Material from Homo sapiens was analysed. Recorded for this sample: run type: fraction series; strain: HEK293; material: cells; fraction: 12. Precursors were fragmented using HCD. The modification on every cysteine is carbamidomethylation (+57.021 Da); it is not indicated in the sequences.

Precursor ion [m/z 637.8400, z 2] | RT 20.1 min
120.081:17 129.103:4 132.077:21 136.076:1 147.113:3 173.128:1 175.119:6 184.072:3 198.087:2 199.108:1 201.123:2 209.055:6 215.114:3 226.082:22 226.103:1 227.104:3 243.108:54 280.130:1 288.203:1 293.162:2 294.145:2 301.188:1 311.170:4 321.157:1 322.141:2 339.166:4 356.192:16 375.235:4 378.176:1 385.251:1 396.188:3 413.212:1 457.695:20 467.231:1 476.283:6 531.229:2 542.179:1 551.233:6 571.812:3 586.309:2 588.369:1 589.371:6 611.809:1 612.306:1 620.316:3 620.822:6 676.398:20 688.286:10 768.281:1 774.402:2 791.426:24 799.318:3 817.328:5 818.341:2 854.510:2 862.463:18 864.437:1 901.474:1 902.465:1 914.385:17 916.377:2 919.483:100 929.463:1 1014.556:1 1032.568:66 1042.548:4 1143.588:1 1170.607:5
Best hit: NQLGADSLTSLR (confidence 0.99)
Modifications: none
Chemical formula: C52H91N17O20
Calculated monoisotopic mass: 1273.6626 Da
Share of listed intensity explained: 68%
Cleavages seen: 10 of 11
From protein: Transcription factor BTF3 (BTF3, P20290)
Protein positions: 152-163
Neutral mass: 1273.665 Da
Identified fragments:
- 919.483: y9+
- 1032.568: y10+
- 243.108: b2+
- 791.426: y7+
- 226.082: b2-NH3+
- 676.398: y6+
- 862.463: y8+
- 356.192: b3+
- 476.283: y4+
- 589.371: y5+
- 175.119: y1+
- 339.166: b3-NH3+
- 375.235: y3+
- 215.114: a2+
- 396.188: b4-NH3+
- 571.812: y11-H2O++
- 201.123: int. SL
- 774.402: y7-NH3+
- 1014.556: y10-H2O+
- 173.128: int. SL-CO
- 288.203: y2+
- 901.474: y9-H2O+
- 902.465: y9-NH3+
- 413.212: b4+